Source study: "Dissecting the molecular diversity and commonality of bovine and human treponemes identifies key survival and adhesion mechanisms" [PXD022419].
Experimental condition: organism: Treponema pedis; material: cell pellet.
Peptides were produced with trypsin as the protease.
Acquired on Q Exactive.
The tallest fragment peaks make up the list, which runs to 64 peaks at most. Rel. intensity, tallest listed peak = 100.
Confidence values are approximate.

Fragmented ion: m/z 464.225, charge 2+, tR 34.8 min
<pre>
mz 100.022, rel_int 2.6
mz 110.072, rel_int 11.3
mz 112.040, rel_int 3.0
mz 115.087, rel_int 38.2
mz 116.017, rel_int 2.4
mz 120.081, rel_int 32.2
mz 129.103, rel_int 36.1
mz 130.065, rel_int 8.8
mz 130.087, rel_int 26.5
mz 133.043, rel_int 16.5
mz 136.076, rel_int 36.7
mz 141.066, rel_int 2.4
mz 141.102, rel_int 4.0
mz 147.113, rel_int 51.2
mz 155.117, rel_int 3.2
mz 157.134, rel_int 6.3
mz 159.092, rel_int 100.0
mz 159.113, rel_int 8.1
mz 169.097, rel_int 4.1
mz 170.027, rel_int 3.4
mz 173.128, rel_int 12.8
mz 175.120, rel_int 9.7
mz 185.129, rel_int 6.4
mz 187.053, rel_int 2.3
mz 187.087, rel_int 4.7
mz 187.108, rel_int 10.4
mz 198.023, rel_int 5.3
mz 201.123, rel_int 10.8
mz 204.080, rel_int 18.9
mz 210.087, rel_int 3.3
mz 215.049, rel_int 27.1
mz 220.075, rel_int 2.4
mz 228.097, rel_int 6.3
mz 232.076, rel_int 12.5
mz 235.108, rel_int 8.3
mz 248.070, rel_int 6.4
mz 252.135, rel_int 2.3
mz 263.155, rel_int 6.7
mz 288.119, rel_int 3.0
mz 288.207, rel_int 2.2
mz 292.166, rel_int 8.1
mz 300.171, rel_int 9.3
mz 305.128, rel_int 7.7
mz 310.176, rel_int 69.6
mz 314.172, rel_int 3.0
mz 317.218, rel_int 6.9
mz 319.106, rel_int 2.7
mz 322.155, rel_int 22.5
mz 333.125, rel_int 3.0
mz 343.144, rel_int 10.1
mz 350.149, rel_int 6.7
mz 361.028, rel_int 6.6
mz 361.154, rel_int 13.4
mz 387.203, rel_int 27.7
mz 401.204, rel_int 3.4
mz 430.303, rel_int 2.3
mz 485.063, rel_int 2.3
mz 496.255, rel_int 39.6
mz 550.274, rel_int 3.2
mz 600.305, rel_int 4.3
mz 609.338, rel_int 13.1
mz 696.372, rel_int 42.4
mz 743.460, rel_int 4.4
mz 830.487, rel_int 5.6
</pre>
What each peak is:
- 147.113: y1
- 310.176: y2
- 496.255: y3
- 609.338: y4
- 696.372: y5
- 232.076: b2
- 319.106: b3
- 129.103: y1-H2O
- 130.087: y1-NH3
- 292.166: y2-H2O
- 204.080: a2
- 173.128: internal SL-CO
- 201.123: internal SL
- 220.075: internal C[+57.0215]S-CO
- 248.070: internal C[+57.0215]S
- 300.171: internal LW
- 322.155: internal WY-CO
- 343.144: internal C[+57.0215]SL-H2O
- 350.149: internal WY
- 361.154: internal C[+57.0215]SL
- 387.203: internal SLW
- 133.043: immonium C(cam)
- 136.076: immonium Y
- 159.092: immonium W
Top hit: AC[+57.0215]SLWYK (0.99)
Modified residues: carbamidomethylation on C2; Molecular formula: C43H62N10O11S; Bonds covered: 5 of 6; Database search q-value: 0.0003; Observed mass: 926.435 Da